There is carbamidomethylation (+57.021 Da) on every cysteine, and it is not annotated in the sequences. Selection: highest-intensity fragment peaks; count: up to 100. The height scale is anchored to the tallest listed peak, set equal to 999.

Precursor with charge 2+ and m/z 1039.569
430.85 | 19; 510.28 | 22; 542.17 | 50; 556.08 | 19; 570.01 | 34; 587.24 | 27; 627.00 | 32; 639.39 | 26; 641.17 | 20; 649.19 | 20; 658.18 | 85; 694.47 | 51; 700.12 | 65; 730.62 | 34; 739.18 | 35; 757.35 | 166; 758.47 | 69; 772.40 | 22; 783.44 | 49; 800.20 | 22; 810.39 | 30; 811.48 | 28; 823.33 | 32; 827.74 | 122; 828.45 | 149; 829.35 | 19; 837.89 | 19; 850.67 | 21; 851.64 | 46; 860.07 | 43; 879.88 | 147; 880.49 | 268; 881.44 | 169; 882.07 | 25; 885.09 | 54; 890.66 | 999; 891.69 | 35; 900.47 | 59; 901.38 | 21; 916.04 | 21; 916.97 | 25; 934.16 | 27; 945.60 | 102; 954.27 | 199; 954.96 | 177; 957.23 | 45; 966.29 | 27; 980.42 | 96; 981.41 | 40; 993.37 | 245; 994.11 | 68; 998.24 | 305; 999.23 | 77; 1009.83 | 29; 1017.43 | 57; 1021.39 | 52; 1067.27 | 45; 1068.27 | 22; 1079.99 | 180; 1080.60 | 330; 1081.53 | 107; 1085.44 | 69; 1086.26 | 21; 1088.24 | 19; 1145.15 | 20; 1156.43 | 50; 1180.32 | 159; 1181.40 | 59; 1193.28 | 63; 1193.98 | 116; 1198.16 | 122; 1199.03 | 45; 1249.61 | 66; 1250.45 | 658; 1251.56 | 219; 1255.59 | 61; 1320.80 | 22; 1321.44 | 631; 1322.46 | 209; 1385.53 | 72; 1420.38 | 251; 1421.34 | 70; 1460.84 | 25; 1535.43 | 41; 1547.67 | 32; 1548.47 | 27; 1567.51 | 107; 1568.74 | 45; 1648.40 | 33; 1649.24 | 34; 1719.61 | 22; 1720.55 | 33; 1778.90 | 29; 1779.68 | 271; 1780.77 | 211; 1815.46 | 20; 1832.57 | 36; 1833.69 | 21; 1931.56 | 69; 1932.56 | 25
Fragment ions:
890.66	y17++
1250.45	y12
1321.44	y13
1080.60	y10
998.24	b10
1779.68	y17
880.49	y8
1420.38	y14
993.37	y9
1251.56	y12 isotope
1780.77	y17 isotope
1322.46	y13 isotope
954.27	y18++
881.44	y8 isotope
757.35	b7
1180.32	b12-H2O
828.45	b8
1081.53	y10 isotope
1567.51	y15
980.42	b10-H2O
658.18	b6
999.23	b10 isotope
1421.34	y14 isotope
1085.44	b11
758.47	b7 isotope
1255.59	b13
885.09	b9
1067.27	b11-H2O
1832.57	b18
739.18	b7-H2O
1649.24	b16 isotope
1648.40	b16
1547.67	b15
823.33	y7
1548.47	b15 isotope
1719.61	b17
800.20	a8
1086.26	b11 isotope
1833.69	b18 isotope
641.17	b6-NH3
829.35	b8 isotope
Interpretation: GIQPDFVAGLSLGEYTALVK, very strong, 99%
Modifications: none
Calculated monoisotopic mass: 2077.1096 Da
Matched intensity: 70%
Protein match: Malonyl CoA-acyl carrier protein transacylase (C8U37_10976, A0A2T5IKG3)
Position in protein: 79-98
Protein's organism: Trichococcus patagoniensis
Measured neutral mass: 2077.123 Da
Stretches of unproven order: G1-I2, P4-D5, E14-Y15, V19-K20

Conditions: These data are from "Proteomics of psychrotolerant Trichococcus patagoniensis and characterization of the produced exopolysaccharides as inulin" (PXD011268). Source species: Trichococcus patagoniensis. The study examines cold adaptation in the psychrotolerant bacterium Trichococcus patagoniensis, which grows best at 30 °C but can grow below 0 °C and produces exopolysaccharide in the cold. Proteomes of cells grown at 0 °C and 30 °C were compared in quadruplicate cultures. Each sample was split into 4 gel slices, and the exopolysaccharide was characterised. Experimental condition: strain: DSM 18806T; material: cells; treatment: growth at 30 °C; extract: French press lysate, in-gel tryptic digest; fraction: gel slice c. The proteins had been digested by trypsin. Acquired on LTQ Orbitrap with CID. The fragment scans are low resolution (about ±0.5 m/z).